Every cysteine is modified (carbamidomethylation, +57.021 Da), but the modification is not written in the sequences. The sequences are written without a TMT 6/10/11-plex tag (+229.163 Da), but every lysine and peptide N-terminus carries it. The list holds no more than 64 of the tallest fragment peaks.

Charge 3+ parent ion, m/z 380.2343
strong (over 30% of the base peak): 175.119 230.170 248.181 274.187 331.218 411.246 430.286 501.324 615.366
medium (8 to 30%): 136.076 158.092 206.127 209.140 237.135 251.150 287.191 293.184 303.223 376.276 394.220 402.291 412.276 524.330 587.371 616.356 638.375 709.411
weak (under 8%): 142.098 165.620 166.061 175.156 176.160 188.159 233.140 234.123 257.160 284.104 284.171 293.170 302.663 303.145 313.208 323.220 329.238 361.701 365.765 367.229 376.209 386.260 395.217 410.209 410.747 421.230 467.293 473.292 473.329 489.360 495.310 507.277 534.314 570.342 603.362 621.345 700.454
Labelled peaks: 175.119 -> y1, 274.187 -> y2, 411.246 -> y3, 206.127 -> y3^2, 524.330 -> y4, 638.375 -> y5, 709.411 -> y6, 331.218 -> b1, 430.286 -> b2, 501.324 -> b3, 615.366 -> b4, 158.092 -> y1-17, 257.160 -> y2-17, 394.220 -> y3-17, 621.345 -> y5-17, 412.276 -> b2-18, 303.223 -> a1, 402.291 -> a2, 473.329 -> a3, 587.371 -> a4, 209.140 -> HV-28 internal, 237.135 -> HV internal, 251.150 -> LH internal, 230.170 -> whole tag
Ranked matches:
  TVANLHVR: 99%
Mods: only the fixed ones
Molecular formula: C47[13C]4H88N15[15N]O13
Monoisotopic mass: 1137.6821 Da
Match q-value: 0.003
Protein: Secretory carrier-associated membrane protein 2 (SCAMP2, O15127)
Position in protein: 109-116
Cleavage: one end was not made by the enzyme
Residues the ladder does not order: none

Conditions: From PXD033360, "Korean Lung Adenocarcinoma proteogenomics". The sample originates from Homo sapiens. Experimental condition: material: lung tissue; clinical group: never-smoker lung adenocarcinoma without EGFR or ALK alteration; extract: tryptic peptides, high-pH reversed-phase fraction, global proteome; fraction: 1. The digesting enzyme was trypsin. Acquisition details: instrument Q Exactive, fragmentation HCD.